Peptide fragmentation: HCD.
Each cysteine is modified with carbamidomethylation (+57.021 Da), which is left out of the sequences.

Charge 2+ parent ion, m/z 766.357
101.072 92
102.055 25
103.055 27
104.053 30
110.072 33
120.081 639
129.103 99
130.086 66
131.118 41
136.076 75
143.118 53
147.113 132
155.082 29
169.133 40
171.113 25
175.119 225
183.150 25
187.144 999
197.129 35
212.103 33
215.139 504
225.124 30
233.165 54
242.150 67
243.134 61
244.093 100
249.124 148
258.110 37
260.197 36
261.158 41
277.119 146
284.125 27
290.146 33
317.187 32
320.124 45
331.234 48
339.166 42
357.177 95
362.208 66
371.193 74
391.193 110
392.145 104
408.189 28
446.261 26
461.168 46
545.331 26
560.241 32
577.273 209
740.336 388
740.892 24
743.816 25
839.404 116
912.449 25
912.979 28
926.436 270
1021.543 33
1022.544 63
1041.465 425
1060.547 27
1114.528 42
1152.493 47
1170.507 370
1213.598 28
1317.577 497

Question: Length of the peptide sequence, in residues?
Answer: Length: 12 residues.

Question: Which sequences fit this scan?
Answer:
  TLFEDSVYWTDR (very high, 99%)

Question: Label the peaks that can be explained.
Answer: 175.119 y1, 290.146 y2, 391.193 y3, 577.273 y4, 740.336 y5, 839.404 y6, 926.436 y7, 1041.465 y8, 1170.507 y9, 1317.577 y10, 215.139 b2, 362.208 b3, 560.241 y4-NH3, 1152.493 y9-H2O, 197.129 b2-H2O, 187.144 a2, 233.165 int. LF-CO, 249.124 int. FE-CO, 261.158 int. LF, 277.119 int. FE, 392.145 int. FED, 102.055 imm(E), 120.081 imm(F), 136.076 imm(Y)

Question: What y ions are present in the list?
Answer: y1, y2, y3, y4, y5, y6, y7, y8, y9 and y10.

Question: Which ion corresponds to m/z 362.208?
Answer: The peak at m/z 362.208 is assigned to b3, which represents the first 3 residues (TLF), charge 1+.